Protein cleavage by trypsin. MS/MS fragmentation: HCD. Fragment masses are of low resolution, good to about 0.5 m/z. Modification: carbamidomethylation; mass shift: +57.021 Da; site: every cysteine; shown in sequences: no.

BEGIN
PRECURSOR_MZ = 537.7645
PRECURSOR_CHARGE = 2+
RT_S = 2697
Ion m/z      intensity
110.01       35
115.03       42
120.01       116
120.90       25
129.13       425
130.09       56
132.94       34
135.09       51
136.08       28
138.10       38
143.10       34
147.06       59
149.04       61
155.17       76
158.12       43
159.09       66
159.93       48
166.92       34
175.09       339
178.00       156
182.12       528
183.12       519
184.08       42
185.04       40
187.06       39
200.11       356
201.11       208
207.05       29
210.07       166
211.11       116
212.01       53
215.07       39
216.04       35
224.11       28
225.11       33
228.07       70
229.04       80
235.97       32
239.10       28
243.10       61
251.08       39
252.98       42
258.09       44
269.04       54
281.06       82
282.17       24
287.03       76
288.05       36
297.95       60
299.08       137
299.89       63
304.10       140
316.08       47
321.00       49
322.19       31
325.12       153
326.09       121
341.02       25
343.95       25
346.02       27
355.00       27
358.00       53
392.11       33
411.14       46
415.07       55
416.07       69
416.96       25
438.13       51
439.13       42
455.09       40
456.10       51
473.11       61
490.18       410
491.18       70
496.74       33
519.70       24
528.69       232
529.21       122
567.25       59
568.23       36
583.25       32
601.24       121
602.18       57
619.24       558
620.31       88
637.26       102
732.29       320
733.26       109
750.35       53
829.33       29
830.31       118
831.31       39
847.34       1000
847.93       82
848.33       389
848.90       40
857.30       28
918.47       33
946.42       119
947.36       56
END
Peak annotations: 159.09 -> imm W, 175.09 -> y1, 200.11 -> a2, 210.07 -> b2-H2O, 228.07 -> b2, 304.10 -> y2, 325.12 -> b3-H2O, 438.13 -> b4-H2O, 456.10 -> b4, 490.18 -> y3, 491.18 -> y3 13C, 528.69 -> precursor-H2O++, 567.25 -> b5-H2O, 601.24 -> y4-H2O, 619.24 -> y4, 620.31 -> y4 13C, 732.29 -> y5, 733.26 -> y5 13C, 829.33 -> y6-H2O, 830.31 -> y6-NH3, 831.31 -> y6-NH3 13C, 847.34 -> y6, 946.42 -> y7, 947.36 -> y7 13C
Ranking:
1) QVDLEWER: firm
Modifications: none; Chemical formula: C47H71N13O16; Share of listed intensity explained: 45%; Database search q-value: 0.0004; Residues whose order the peaks leave open: none